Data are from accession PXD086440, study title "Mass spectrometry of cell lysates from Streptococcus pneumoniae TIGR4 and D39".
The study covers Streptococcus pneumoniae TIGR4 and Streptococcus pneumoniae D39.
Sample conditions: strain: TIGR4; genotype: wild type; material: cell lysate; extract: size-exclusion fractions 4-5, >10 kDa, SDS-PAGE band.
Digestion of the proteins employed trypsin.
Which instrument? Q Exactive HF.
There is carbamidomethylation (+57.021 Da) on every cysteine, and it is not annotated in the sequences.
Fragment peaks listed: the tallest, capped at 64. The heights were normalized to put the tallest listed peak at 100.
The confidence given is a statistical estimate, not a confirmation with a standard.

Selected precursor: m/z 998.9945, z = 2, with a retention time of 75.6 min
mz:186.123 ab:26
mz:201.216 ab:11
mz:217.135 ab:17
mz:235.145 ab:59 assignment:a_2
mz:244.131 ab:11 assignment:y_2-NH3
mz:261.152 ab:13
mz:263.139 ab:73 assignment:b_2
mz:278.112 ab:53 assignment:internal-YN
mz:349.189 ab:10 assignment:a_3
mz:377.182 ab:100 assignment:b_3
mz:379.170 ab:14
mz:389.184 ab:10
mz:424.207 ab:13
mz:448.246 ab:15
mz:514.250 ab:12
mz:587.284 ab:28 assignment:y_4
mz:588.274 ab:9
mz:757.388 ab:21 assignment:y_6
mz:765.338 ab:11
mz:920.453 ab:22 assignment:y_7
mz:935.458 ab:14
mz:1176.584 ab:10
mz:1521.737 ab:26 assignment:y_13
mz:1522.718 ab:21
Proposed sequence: VYNVPFTANAYGIYYNK (confidence 99%)
Modifications: none | Chemical formula: C96H133N21O26 | Monoisotopic mass: 1995.9731 Da | Precursor error: +0.7 ppm | Matched intensity: 67% | Backbone bonds with an ion: 6 of 16 | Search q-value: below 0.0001 | From protein: Sugar ABC transporter, sugar-binding protein (rafE, A0A0H2ZPT8) | Precursor neutral mass: 1995.974 Da